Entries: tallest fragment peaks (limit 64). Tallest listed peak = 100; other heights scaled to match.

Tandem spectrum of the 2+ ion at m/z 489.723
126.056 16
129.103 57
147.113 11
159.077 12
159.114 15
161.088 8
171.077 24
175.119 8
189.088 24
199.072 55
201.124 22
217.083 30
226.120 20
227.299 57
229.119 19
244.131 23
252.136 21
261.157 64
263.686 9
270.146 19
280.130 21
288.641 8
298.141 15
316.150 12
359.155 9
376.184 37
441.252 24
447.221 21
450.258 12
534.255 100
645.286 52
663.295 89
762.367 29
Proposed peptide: ESVESADNK [very high]
Mods: none | Calculated monoisotopic mass: 977.4302 Da | Intensity explained: 72% | Neutral mass: 977.431 Da | Order not shown by the fragments: E1-S2
Matched peaks:
| m/z | ion |
|---|---|
| 129.103 | y1-H2O |
| 147.113 | y1 |
| 159.077 | int. SA |
| 189.088 | a2 |
| 199.072 | b2-H2O |
| 201.124 | int. VE-CO |
| 217.083 | b2 |
| 229.119 | int. VE |
| 244.131 | y2-NH3 |
| 261.157 | y2 |
| 298.141 | b3-H2O |
| 316.150 | b3 |
| 359.155 | y3-NH3 |
| 376.184 | y3 |
| 447.221 | y4 |
| 534.255 | y5 |
| 645.286 | y6-H2O |
| 663.295 | y6 |
| 762.367 | y7 |

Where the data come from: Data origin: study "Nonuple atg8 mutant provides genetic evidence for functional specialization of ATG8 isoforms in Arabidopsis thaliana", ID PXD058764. Source species: Arabidopsis thaliana. Recorded for this sample: strain: Col-0; material: seedlings, 7-day-old; extract: streptavidin pull-down of biotinylated proteins, on-bead trypsin digest. Protease for the digest: trypsin. Mass spectrometer Orbitrap Exploris 480, fragmentation HCD.